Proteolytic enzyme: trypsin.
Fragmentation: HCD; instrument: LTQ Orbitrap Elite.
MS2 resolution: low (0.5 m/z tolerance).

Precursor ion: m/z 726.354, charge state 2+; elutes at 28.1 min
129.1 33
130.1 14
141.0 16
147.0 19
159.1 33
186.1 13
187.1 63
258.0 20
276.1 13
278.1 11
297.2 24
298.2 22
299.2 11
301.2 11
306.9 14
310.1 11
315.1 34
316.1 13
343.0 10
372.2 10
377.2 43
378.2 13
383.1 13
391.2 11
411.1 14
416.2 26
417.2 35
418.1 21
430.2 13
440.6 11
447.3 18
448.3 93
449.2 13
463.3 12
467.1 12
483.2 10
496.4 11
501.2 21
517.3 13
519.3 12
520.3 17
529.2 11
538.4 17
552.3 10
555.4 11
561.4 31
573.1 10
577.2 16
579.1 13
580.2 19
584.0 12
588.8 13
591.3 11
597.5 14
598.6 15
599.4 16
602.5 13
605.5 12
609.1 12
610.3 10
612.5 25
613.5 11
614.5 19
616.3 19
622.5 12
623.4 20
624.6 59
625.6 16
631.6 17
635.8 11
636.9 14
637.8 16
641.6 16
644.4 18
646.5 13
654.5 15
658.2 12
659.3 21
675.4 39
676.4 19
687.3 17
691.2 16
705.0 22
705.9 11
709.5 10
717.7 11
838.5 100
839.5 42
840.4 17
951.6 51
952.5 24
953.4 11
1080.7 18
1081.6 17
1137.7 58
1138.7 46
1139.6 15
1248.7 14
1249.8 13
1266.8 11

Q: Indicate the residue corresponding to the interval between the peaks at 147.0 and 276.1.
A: gap=129.1; residue=glutamate (E); residue mass=129.0

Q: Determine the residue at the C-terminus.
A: K, that is, lysine.

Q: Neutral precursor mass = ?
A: The m/z less the proton mass (1.00728), all multiplied by 2, is 1450.693 Da.

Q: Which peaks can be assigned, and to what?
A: y1-H2O at 129.1, y1 at 147.0, a2 at 159.1, b2 at 187.1, y2 at 276.1, b3-H2O at 297.2, b3 at 315.1, b4 at 372.2, y3 at 377.2, y3+i at 378.2, y4 at 448.3, y4+i at 449.2, b5-H2O at 483.2, b5 at 501.2, y5 at 561.4, y6 at 675.4, y6+i at 676.4, parent-H2O²⁺ at 717.7, y7 at 838.5, y7+i at 839.5, y8 at 951.6, y8+i at 952.5, y9 at 1080.7, y10 at 1137.7, y10+i at 1138.7

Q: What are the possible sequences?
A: GEQGEIYNIATEK
Match probability: 99%

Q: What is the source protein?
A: dTDP-glucose 4,6-dehydratase (Ccel_1091, B8HZV0, Ruminiclostridium cellulolyticum), residues 242 to 254.

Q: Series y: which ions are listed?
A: y1, y2, y3, y4, y5, y6, y7, y8, y9 and y10.